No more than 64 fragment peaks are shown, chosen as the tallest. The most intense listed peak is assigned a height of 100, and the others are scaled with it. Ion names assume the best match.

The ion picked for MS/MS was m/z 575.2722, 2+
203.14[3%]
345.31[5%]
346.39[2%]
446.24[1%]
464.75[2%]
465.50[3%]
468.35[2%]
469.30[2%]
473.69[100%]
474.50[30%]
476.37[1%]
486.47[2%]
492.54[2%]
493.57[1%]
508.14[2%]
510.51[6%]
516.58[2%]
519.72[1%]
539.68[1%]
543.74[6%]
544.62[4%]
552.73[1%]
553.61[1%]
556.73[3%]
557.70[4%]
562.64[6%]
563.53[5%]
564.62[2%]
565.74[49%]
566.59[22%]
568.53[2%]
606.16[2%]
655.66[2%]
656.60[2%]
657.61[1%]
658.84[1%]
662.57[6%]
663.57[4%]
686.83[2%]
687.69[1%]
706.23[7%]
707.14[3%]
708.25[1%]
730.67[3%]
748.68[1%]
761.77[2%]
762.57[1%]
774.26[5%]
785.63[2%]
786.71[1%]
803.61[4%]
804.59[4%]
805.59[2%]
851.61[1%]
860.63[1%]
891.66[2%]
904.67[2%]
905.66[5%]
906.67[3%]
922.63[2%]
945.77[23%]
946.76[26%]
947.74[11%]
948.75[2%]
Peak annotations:
- y5, 662.57
- y7 +DQ, 905.66
- b6, 803.61
- b5-H2O, 656.60
- y7 13C, 906.67
Putative peptide: MLDQWEATR
ID confidence: 90%
Mods: none | Molecular formula: C49H76N14O16S | Bond coverage: 3 of 8 | Residues the ladder does not order: M1-L2, D3-Q4, W5-E6, A7-R9

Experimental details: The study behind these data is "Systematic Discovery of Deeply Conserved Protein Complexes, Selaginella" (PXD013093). The origin of the sample is Selaginella moellendorffii. Sample conditions: run type: fraction series; material: green tissue; extract: native protein extract, size exclusion chromatography; fraction: SEC fraction 20. Proteolysis was carried out with trypsin. Analysis was carried out on Orbitrap Fusion Lumos. The fragment scans are low resolution (about ±0.5 m/z).